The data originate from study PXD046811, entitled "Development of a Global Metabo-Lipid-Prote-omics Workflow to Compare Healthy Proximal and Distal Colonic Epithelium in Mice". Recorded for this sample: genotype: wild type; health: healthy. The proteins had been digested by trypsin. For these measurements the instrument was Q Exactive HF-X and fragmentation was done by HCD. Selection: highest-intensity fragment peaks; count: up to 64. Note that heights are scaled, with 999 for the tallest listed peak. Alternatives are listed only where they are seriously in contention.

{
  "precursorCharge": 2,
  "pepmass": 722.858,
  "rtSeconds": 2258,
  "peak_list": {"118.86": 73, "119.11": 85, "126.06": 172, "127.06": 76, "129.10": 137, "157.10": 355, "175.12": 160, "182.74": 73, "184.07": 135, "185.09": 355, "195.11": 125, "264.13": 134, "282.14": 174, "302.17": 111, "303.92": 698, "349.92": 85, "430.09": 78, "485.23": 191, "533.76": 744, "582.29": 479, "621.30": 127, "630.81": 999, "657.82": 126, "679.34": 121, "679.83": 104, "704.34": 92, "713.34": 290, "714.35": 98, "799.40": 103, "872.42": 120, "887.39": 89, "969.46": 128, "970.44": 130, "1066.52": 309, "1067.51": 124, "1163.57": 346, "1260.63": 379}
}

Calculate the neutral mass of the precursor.
By the relation M = (m/z − 1.00728) × 2, M is 1443.701 Da.

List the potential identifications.
SPPPPPPEPTSEGR
Probability: 99%

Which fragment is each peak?
175.12 (y1), 872.42 (y8), 969.46 (y9), 485.23 (y9(2+)), 1066.52 (y10), 533.76 (y10(2+)), 1163.57 (y11), 582.29 (y11(2+)), 1260.63 (y12), 630.81 (y12(2+)), 679.34 (y13(2+)), 185.09 (b2), 282.14 (b3), 799.40 (b8), 264.13 (b3-18), 157.10 (a2), 714.35 (p-17(2+)), 195.11 (internal PP)

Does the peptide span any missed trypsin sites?
Missed cleavages: none.

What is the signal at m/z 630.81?
The peak at m/z 630.81 is y12(2+): the last 12 residues (PPPPPEPTSEGR), charge 2+.